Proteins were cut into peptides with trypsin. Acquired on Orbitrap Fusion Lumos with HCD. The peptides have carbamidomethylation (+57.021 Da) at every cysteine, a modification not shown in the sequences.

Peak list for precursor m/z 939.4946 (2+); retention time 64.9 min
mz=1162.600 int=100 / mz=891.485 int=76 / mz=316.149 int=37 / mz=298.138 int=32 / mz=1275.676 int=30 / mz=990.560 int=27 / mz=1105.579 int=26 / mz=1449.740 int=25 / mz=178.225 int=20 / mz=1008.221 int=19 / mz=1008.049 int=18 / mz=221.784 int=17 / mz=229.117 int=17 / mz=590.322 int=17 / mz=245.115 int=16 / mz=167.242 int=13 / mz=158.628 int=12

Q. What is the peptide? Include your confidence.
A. LDSLSSLGDVSTLLNSTR, probability 99%

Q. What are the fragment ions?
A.
y5	590.322
y8	891.485
y9	990.560
y10	1105.579
y11	1162.600
y12	1275.676
y14	1449.740
b2	229.117
b3	316.149
b3-H2O	298.138

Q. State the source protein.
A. histidine kinase (MSMEG_2793, A0QW36), residues 62 to 79 (shared; other genes: 1).

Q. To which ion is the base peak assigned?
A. The peak at m/z 1162.600 is assigned to y11, which represents the last 11 residues (GDVSTLLNSTR), charge 1+.

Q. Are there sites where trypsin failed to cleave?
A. No missed sites.